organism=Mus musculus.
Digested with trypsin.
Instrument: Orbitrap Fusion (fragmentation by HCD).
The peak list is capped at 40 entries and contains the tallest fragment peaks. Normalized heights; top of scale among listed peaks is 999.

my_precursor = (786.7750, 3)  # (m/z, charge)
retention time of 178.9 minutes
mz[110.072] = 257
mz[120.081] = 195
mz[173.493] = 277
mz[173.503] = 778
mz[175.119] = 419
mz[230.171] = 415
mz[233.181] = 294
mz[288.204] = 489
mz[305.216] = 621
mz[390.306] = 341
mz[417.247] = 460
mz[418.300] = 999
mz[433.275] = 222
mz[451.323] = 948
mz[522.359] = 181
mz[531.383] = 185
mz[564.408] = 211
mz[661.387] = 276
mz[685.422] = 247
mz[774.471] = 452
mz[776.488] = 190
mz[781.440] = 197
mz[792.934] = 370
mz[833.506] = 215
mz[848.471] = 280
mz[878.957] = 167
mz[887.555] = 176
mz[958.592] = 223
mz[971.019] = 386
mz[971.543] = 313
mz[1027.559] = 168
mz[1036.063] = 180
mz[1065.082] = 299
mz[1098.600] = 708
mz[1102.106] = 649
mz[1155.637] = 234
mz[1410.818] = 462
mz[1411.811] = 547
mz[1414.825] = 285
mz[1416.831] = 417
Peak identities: 175.12 is y1 +R, 288.20 is y2 +L, 417.25 is y3 +E, 792.93 is y10^2, 878.96 is y12^2 +GD, 971.02 is y14^2 +LA, 418.30 is b1 +[+304.2071]-I, 531.38 is b2 +L, 774.47 is b5 +AGD, 971.54 is b12^2, 1036.06 is b13^2 +E, 1027.56 is b13-NH3^2, 390.31 is a1, 305.22 is tag ion
Plausible peptides:
1) [+304.2071]-ILAGDK[+304.2071]NYITEDELR, high
Theoretical neutral mass: 2357.3088 Da | Explained intensity: 38% | Backbone bonds with an ion: 7 of 14 | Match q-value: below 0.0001 | Protein match: Alpha-actinin-1 (Actn1, Q7TPR4) | Species: Mus musculus | Observed mass: 2357.303 Da